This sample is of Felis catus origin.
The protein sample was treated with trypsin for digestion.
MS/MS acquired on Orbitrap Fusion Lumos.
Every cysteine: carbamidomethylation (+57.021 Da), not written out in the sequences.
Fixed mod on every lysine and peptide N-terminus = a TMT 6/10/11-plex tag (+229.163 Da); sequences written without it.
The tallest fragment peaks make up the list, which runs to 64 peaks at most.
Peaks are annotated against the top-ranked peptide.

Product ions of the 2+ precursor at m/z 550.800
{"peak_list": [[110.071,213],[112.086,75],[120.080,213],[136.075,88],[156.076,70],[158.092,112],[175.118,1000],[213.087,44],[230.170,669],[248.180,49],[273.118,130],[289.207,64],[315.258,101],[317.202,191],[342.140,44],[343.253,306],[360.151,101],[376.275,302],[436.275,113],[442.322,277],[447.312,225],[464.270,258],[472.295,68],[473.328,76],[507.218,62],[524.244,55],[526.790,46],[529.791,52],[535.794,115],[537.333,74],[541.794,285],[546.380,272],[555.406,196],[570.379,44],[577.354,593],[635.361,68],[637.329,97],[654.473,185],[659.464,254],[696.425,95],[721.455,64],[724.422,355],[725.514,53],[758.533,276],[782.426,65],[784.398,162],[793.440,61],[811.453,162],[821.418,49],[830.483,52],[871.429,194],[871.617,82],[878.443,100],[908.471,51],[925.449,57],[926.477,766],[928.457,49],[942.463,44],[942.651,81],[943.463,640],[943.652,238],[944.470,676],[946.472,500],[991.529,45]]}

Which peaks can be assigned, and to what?
175.118 = y1 +R, 524.244 = y4 +FSD, 637.329 = y5 +L, 784.398 = y6 +F, 317.202 = b1 +S, 464.270 = b2 +F, 577.354 = b3 +L, 724.422 = b4 +F, 811.453 = b5 +S, 926.477 = b6 +D, 158.092 = y1-NH3, 273.118 = y2-NH3, 360.151 = y3-NH3, 507.218 = y4-NH3, 793.440 = b5-H2O, 908.471 = b6-H2O, 289.207 = a1, 436.275 = a2, 696.425 = a4, 541.794 = precursor-H2O++, 112.086 = imm R-NH3, 120.080 = imm F, 230.170 = tag ion

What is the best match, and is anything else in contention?
SFLFSDR
How sure: 99%
Lower-ranked matches: none close

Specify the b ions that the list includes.
b1, b2, b3, b4, b5 and b6.

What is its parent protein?
Catalase (CAT, P00432, Bos taurus), residues 197 to 203 (not unique: other genes encoding it, 1).

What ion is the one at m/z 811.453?
What appears at m/z 811.453 is b5, namely the first 5 residues (SFLFS), charge 1+.